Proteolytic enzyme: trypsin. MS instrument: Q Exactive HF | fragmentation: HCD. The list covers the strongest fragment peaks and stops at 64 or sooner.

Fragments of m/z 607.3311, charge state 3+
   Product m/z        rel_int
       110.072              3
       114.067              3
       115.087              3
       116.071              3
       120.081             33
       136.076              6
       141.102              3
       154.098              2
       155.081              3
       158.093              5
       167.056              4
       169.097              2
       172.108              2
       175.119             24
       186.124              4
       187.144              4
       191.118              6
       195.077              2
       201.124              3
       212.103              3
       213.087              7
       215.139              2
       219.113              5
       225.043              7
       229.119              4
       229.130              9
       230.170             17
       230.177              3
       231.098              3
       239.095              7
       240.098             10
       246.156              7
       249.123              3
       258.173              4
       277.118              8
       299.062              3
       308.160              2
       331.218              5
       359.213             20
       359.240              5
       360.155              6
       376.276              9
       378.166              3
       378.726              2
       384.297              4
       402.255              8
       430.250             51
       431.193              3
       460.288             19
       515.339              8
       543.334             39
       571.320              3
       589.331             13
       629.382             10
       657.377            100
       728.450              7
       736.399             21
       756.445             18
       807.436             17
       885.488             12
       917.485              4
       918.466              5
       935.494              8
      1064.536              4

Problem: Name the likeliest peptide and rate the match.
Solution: [TMT6plex]-EAINVEQAFQ[Deamidated]TIAR
Confidence in the match: 0.99

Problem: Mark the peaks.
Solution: 175.119 -> y1 | 246.156 -> y2 | 359.240 -> y3 | 460.288 -> y4 | 589.331 -> y5 | 736.399 -> y6 | 807.436 -> y7 | 935.494 -> y8 | 1064.536 -> y9 | 359.213 -> b1 | 430.250 -> b2 | 543.334 -> b3 | 657.377 -> b4 | 756.445 -> b5 | 885.488 -> b6 | 158.093 -> y1-NH3 | 229.130 -> y2-NH3 | 571.320 -> y5-H2O | 917.485 -> y8-H2O | 918.466 -> y8-NH3 | 331.218 -> a1 | 402.255 -> a2 | 515.339 -> a3 | 629.382 -> a4 | 728.450 -> a5 | 187.144 -> TI-CO internal | 191.118 -> AF-CO internal | 201.124 -> VE-CO internal | 213.087 -> Q[Deamidated]T-H2O internal | 215.139 -> TI internal | 219.113 -> AF internal | 229.119 -> VE internal | 231.098 -> Q[Deamidated]T internal | 249.123 -> FQ[Deamidated]-CO internal | 277.118 -> FQ[Deamidated] internal | 360.155 -> FQ[Deamidated]T-H2O internal | 378.166 -> FQ[Deamidated]T internal | 120.081 -> immonium F | 230.170 -> whole tag

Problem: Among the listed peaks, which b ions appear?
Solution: b1, b2, b3, b4, b5 and b6.

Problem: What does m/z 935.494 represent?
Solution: m/z 935.494 is identified as y8, representing the last 8 residues (QAFQTIAR), charge 1+.